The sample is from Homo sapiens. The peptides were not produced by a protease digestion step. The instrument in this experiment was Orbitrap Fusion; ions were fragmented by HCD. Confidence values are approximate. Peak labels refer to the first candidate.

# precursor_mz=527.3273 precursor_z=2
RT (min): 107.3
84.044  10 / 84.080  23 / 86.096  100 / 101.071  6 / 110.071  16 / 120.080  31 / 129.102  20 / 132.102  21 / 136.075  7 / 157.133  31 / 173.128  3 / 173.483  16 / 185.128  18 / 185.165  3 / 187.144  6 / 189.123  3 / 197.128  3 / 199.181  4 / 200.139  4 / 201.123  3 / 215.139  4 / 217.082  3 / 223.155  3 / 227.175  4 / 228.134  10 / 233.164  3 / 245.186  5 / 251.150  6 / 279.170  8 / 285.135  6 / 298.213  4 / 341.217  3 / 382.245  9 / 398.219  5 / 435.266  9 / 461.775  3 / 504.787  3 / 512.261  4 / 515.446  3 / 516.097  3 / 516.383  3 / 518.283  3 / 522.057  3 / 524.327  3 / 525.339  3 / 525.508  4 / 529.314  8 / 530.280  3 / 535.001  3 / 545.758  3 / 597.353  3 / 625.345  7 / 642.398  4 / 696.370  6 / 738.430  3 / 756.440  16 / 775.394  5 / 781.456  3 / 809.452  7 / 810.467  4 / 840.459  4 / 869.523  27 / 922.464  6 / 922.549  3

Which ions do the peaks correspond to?
Imm-L/I	86.096
Imm-F	120.080
a_2	157.133
y_7	869.523
y_1	132.102
b_2	185.128
y_6	756.440
Imm-H	110.071
IN internal	228.134
y_3	382.245
y_7²⁺	435.266
y_4	529.314
HL internal	251.150
FH internal	285.135
LFH internal	398.219
y_2	245.186
NLFH internal	512.261
IN-CO internal	200.139
y_5	642.398
b_3	298.213
y_2-H2O	227.175
HL-CO internal	223.155
b_8²⁺	461.775
IIN internal	341.217
b_5	525.339
b_8	922.549

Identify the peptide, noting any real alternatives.
1. AIINLFHLI (confident)